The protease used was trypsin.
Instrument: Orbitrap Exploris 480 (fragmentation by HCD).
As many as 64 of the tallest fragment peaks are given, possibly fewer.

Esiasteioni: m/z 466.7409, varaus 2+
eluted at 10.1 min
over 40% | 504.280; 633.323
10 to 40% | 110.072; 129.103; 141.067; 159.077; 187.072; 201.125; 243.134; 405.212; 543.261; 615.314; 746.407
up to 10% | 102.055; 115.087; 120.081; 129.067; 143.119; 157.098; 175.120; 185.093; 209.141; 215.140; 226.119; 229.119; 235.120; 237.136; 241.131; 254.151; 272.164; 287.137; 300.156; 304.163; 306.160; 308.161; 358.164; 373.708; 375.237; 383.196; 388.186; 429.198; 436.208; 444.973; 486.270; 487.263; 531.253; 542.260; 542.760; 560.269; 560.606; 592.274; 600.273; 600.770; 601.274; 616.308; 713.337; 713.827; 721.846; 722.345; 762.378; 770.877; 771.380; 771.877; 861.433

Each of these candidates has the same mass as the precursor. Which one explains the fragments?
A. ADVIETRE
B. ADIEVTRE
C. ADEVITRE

The answer is B, ADIEVTRE.

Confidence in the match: very high, 99%
Peaks accounted for:
102.055,imm E
159.077,a2
187.072,b2
201.125,int(VT)
215.140,int(IE-CO)
229.119,int(DI)
243.134,int(IE)
272.164,a3
287.137,y2-NH3
300.156,b3
304.163,y2
308.161,y5-H2O++
358.164,int(DIE)
373.708,y6++
388.186,y3-NH3
405.212,y3
429.198,b4
486.270,y4-H2O
504.280,y4
615.314,y5-H2O
633.323,y5
746.407,y6
861.433,y7